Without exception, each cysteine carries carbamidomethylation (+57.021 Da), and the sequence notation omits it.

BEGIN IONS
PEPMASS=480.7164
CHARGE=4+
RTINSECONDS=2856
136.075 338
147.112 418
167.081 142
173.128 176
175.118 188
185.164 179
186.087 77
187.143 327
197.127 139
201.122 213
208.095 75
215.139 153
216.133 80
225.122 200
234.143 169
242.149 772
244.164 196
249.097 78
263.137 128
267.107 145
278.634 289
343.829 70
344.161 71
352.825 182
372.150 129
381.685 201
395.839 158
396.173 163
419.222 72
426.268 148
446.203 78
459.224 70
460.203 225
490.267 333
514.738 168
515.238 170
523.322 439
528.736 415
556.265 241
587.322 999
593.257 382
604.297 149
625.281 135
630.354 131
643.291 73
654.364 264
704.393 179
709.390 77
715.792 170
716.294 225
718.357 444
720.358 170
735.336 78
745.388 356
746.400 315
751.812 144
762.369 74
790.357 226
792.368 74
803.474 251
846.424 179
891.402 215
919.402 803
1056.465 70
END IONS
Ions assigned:
147.112 → y1
216.133 → y2-18
234.143 → y2
278.634 → b4^2+
352.825 → b8^3+
395.839 → b9^3+
396.173 → b9^3+ isotope
419.222 → y4
460.203 → b7^2+
490.267 → y5
528.736 → b8^2+
556.265 → b4
593.257 → b9^2+
604.297 → y6
625.281 → b5-18
643.291 → b5
715.792 → b11^2+
716.294 → b11^2+ isotope
735.336 → y7
762.369 → a6
790.357 → b6
891.402 → a7
919.402 → b7
1056.465 → b8
Call: HRFDSFEHEMNANASK, 0.99
Theoretical neutral mass: 1918.8380 Da | Mass error: -0.8 ppm | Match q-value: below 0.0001 | Protein match: Spectrin beta chain (MEDL_33066, A0A8S3SNE2) | Taxon: Mytilus edulis | Order not shown by the fragments: H1-D4, N13-A14

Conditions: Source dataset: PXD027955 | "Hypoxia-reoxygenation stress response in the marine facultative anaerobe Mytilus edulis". organism=Mytilus edulis. Sample conditions: material: digestive gland mitochondria; extract: phosphoprotein enrichment; treatment: normoxic control. Peptides were produced with trypsin as the protease. The instrument used was Q Exactive.